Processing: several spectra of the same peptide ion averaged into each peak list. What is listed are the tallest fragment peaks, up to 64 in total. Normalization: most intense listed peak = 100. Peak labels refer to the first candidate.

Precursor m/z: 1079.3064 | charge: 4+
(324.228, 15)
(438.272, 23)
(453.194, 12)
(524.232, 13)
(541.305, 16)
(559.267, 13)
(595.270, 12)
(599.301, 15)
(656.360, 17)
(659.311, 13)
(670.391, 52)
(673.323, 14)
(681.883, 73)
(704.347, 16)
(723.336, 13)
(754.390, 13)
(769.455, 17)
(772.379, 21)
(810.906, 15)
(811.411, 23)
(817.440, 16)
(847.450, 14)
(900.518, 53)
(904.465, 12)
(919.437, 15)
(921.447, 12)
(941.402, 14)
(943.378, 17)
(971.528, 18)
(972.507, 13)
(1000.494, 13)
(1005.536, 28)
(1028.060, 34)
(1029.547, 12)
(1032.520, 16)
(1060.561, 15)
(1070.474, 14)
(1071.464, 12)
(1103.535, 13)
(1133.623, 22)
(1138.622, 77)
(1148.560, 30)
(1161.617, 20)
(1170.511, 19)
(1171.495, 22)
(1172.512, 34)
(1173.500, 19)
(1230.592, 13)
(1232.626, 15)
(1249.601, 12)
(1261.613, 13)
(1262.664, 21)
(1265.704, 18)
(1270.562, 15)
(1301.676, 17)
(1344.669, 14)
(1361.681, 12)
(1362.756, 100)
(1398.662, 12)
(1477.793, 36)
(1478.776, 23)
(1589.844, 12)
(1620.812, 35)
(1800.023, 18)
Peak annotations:
324.228: PII internal
438.272: PIIN internal
656.360: y6
681.883: y13²⁺
754.390: b7-H2O
769.455: y7
811.411: b8-H2O
900.518: y17²⁺
1148.560: b11
1249.601: b12
1265.704: y12
1344.669: b13-H2O
1362.756: y13
1800.023: y17
Candidate sequences:
- LTVEDLTGGN(+0.98)FTITN(+0.98)GGVFGSLMSTPIINPPQSAILGMHAIK [0.35]
- LTVEDLTGGNFTITN(+0.98)GGVFGSLMSTPIIN(+0.98)PPQSAILGMHAIK [0.20]
- none of these [0.45]
The peaks do not settle the modification site.

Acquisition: In terms of species, the sample is from Escherichia coli. Fragmentation technique: HCD.